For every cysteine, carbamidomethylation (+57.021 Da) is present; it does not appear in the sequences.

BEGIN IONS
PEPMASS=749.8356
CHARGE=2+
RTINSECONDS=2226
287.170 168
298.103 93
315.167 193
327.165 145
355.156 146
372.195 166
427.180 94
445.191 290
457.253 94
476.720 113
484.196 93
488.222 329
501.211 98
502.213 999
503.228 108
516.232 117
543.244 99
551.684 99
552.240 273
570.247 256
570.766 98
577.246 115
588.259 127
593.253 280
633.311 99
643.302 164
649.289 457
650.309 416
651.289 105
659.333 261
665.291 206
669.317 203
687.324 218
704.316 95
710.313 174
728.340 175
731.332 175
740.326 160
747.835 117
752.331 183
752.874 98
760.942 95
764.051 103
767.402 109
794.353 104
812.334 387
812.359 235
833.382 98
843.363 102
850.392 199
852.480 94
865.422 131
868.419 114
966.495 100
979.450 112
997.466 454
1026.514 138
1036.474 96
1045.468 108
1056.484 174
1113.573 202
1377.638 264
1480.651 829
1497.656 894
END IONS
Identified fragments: 445.191: y4; 502.213: y5; 649.289: y6; 812.334: y7; 315.167: b4; 372.195: b5; 588.259: b7; 687.324: b8; 850.392: b9; 997.466: b10; 427.180: y4-H2O; 484.196: y5-H2O; 570.247: b7-H2O; 669.317: b8-H2O; 979.450: b10-H2O; 1036.474: b11-H2O; 287.170: a4; 659.333: a8
Suggested sequence: SAGVGDTVYFGPEAE [99%]
Theoretical neutral mass: 1497.6624 Da
Precursor mass error: -3.8 ppm
Share of listed intensity explained: 37%
Backbone bonds with an ion: 7 of 14
Organism: Caulobacter vibrioides
Precursor neutral mass: 1497.657 Da

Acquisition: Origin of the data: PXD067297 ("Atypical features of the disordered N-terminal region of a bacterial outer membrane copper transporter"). Organism of origin: Caulobacter vibrioides NA1000. Proteins were cut into peptides with trypsin. Instrument: timsTOF Pro.